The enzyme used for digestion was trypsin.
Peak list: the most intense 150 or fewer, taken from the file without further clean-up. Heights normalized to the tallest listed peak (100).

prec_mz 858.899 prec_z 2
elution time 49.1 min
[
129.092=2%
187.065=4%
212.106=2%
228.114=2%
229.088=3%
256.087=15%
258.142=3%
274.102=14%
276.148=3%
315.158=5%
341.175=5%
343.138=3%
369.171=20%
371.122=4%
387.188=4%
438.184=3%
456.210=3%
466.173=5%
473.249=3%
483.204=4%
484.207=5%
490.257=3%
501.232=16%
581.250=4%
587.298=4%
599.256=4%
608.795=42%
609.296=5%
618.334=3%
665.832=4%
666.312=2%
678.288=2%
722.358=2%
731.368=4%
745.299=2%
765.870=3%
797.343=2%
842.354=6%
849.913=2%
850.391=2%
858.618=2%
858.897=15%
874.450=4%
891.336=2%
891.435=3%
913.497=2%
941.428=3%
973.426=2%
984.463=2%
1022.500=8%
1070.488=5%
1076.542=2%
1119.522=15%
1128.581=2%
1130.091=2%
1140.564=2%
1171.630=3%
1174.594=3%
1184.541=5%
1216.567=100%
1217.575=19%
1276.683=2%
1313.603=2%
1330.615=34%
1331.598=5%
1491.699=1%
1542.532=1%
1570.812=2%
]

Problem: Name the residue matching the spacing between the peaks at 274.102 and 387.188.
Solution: That is a gap of 113.086, so it matches leucine or isoleucine (L/I) (residue mass 113.084).

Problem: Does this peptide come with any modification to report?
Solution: The answer is yes: carbamidomethylation on C9.

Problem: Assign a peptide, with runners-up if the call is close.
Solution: {"DASINPPMC(cam)LQDVEK": 0.99}

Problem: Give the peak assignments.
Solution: 1216.567: y10, 608.795: y10++, 1330.615: y11, 369.171: b4-H2O, 1217.575: y10 isotope, 501.232: b5, 256.087: b3-H2O, 858.897: p++, 1119.522: y9, 274.102: b3, 1022.500: y8, 1331.598: y11 isotope, 609.296: y10++ isotope, 484.207: b5-NH3, 387.188: b4, 731.368: y6, 187.065: b2, 483.204: b5-H2O, 581.250: b6-NH3, 665.832: y11++, 765.870: y13++, 258.142: y2-H2O, 276.148: y2, 490.257: y4, 618.334: y5, 891.435: y7, 212.106: int(NP), 678.288: b7-NH3, 722.358: y12++, 745.299: int(PMC(cam)LQD), 849.913: p-H2O++, 850.391: p-NH3++, 1313.603: y11-NH3

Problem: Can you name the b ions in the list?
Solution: b2, b3, b4 and b5.

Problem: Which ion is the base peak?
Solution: The ion y10 gives the peak at m/z 1216.567; it corresponds to the last 10 residues (PPMCLQDVEK), charge 1+.

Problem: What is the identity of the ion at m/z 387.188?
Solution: m/z 387.188 is due to b4, that is, the first 4 residues (DASI), charge 1+.